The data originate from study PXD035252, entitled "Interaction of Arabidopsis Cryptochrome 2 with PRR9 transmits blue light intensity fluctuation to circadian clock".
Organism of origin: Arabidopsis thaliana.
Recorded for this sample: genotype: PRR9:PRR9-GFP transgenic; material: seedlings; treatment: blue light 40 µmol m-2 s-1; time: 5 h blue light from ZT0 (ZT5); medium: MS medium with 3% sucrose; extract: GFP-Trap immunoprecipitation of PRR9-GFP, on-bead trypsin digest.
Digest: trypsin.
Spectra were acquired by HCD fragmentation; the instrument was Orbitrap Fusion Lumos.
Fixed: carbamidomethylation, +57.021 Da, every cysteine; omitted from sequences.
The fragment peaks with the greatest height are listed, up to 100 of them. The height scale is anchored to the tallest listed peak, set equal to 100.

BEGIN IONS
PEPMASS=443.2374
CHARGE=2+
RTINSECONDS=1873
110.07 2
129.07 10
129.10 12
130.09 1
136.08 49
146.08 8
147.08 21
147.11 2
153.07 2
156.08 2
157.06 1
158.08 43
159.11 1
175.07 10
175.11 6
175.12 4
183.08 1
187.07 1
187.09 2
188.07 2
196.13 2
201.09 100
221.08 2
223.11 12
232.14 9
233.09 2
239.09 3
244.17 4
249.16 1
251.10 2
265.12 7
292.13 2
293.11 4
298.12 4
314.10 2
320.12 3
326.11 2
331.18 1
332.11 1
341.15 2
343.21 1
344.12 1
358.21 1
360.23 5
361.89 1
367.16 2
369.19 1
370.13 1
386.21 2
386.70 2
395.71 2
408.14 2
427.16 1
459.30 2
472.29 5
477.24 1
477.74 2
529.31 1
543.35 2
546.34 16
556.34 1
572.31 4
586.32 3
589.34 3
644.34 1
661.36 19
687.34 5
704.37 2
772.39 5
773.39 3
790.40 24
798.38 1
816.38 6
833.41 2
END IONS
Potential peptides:
#1 [Acetyl]-TGEVVNPK (confidence 0.98)
Modifications: acetylation on the N-terminus | Chemical formula: C38H64N10O14 | Theoretical neutral mass: 884.4603 Da | Cleavages seen: 5 of 7 | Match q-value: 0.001
Interpreted peaks:
m/z 129.10: y_1-H2O
m/z 130.09: y_1-NH3
m/z 147.11: y_1
m/z 183.08: b_2-H2O
m/z 201.09: b_2
m/z 244.17: y_2
m/z 358.21: y_3
m/z 556.34: y_5